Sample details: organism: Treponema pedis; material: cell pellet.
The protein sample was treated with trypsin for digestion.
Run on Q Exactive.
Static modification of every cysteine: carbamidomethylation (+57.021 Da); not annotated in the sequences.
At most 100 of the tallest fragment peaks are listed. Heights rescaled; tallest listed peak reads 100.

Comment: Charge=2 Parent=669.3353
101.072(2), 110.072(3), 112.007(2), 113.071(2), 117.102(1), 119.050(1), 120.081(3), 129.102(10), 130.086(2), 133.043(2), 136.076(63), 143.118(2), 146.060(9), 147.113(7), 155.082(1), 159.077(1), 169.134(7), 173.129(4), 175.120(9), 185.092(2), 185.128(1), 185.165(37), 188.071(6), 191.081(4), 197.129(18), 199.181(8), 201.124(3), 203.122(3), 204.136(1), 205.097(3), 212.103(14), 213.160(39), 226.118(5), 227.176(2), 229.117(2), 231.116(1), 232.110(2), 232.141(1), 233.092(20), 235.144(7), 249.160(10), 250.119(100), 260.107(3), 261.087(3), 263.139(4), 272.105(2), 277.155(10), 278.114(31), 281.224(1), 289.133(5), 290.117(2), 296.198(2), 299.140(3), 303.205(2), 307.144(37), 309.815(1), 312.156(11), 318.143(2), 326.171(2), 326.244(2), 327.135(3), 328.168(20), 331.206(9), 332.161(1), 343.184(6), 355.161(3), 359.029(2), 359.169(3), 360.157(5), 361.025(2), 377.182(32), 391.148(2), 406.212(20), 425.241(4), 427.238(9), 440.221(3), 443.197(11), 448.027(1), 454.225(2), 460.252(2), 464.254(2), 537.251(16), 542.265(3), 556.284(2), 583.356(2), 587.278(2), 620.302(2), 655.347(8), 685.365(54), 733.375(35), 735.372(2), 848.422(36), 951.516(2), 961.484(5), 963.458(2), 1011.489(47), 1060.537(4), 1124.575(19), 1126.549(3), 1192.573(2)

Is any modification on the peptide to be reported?
Negative.

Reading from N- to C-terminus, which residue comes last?
It is lysine (K).

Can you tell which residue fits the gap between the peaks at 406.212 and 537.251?
The two peaks differ by 131.039; this matches methionine (M), residue mass 131.040.

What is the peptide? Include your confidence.
NYVLDPVMVCK
Confidence in the match: high
Other contenders: n/a

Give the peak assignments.
129.102 y1-H2O | 130.086 y1-NH3 | 133.043 imm. C(cam) | 136.076 imm. Y | 147.113 y1 | 250.119 a2 | 261.087 b2-NH3 | 278.114 b2 | 289.133 y2-H2O | 290.117 y2-NH3 | 307.144 y2 | 312.156 int(DPV) | 326.171 int(LDP) | 328.168 int(PVM) | 359.169 b3-H2O | 360.157 b3-NH3 | 377.182 b3 | 391.148 int(MVC) | 406.212 y3 | 425.241 int(VLDP) | 427.238 int(PVMV) | 443.197 int(DPVM) | 537.251 y4 | 587.278 b5-H2O | 733.375 y6 | 961.484 y8
Apparently also in the isolation window: LVIYYPQEVGR, charge 2, m/z 668.87; its peaks: 175.120 y1 | 213.160 b2 | 232.141 y2 | 326.244 b3 | 460.252 y4 | 685.365 y6 | 848.422 y7 | 1011.489 y8 | 1124.575 y9